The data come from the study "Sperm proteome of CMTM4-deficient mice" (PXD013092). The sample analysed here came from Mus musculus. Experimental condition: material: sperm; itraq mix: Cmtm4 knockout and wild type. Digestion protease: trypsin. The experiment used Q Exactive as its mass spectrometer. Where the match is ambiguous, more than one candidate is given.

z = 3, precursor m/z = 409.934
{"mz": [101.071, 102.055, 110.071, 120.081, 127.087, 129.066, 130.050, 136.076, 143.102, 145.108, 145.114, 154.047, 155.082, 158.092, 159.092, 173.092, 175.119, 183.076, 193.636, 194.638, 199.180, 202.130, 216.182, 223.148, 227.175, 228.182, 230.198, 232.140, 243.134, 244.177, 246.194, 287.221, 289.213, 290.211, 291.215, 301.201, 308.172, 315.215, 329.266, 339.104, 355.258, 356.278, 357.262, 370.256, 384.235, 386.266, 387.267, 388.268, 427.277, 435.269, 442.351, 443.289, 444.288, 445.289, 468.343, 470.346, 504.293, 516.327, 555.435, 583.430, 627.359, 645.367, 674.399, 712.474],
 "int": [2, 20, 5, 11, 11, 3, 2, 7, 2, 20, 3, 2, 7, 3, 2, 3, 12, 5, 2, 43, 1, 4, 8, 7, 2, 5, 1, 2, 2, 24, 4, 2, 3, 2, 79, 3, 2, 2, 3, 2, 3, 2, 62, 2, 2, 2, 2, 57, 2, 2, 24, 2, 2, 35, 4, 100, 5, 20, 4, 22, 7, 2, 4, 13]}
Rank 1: [+144.1021]-VLLLEAGPK[+144.1021]
Conf.: secure, 99%
Chemical formula: C52[13C]6H102N12[15N]2O14
Share of listed intensity explained: 83%
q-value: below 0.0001
Order not fixed by the main ion series: none
Assigned peaks: 470.35: b(3); 291.22: y(1); 357.26: b(2); 388.27: y(2); 194.64: y(2)++; 445.29: y(3); 442.35: a(3); 244.18: b(1); 583.43: b(4); 102.06: imm. E; 145.11: whole tag; 516.33: y(4); 712.47: b(5); 127.09: int GP-CO; 216.18: a(1); 155.08: int GP; 223.15: y(3)++; 627.36: y(5)-H2O; 555.44: a(4); 329.27: a(2); 129.07: int AG; 645.37: y(5); 427.28: y(3)-H2O; 243.13: int LE; 101.07: int AG-CO; 370.26: y(2)-H2O; 227.18: int LL; 199.18: int LL-CO